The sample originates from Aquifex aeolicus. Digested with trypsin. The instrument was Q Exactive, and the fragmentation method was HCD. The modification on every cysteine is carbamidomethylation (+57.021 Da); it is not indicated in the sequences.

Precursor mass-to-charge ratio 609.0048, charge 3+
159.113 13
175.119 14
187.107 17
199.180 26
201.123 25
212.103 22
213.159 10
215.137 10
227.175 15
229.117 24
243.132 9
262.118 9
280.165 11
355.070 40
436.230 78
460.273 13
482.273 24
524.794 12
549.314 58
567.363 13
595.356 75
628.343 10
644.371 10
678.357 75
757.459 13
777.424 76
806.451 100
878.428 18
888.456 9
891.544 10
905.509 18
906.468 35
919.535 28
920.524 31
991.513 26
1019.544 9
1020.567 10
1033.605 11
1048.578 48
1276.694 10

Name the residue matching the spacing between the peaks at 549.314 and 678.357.
A gap of 129.043 fits glutamate (E), residue mass 129.043.

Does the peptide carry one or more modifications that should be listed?
No.

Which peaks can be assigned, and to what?
175.119 y1
201.123 VE-CO internal
212.103 PN internal
215.137 EI-CO internal
229.117 VE internal
243.132 EI internal
262.118 GFG internal
436.230 y4
460.273 b8(2+)
482.273 b4
524.794 b9(2+)
549.314 y5
567.363 a5
595.356 b5
678.357 y6
777.424 y7
806.451 b7
888.456 y8-H2O
891.544 a8
906.468 y8
919.535 b8
1019.544 y9
1048.578 b9
1276.694 b11

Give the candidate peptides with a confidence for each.
RPVEIPNLEVEIGFGR (prob. 99%)

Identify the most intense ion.
m/z: 806.451 | Ion: b7 | Description: the first 7 residues (RPVEIPN), charge 1+